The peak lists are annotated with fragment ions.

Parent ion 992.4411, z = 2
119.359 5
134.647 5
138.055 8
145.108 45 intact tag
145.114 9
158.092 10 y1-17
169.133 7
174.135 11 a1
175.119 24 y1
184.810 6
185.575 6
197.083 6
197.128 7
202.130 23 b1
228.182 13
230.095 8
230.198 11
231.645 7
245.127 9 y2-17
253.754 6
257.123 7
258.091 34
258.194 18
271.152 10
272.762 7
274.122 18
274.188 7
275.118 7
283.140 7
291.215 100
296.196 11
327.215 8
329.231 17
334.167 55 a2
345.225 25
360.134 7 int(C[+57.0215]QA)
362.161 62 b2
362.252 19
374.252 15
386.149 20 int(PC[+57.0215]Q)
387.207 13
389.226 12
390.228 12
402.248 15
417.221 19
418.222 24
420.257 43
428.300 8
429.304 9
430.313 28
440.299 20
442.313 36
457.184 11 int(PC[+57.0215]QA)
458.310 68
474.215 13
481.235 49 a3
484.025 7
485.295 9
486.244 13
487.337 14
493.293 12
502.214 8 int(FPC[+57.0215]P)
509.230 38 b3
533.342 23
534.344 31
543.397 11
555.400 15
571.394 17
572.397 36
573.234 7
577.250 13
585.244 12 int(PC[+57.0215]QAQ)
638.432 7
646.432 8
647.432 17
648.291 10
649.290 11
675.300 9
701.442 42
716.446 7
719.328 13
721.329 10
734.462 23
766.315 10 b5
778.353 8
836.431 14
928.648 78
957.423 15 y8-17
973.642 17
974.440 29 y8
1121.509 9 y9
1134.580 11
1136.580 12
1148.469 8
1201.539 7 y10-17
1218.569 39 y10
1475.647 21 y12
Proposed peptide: [+144.1021]-GC[+57.0215]FPC[+57.0215]PFPC[+57.0215]QAQQSR
Est. probability: 99%
Chemical formula: C81[13C]3H126N25[15N]O24S3
Calculated mass: 1982.8671 Da
Precursor mass error: +0.3 ppm
Explained intensity: 29%
Cleavages seen: 7 of 14
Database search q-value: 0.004
Protein's organism: Mus musculus

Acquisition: Sample organism: Mus musculus. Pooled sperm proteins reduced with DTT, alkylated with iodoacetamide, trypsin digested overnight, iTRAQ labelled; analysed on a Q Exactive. The protease used was trypsin. Acquired on Q Exactive.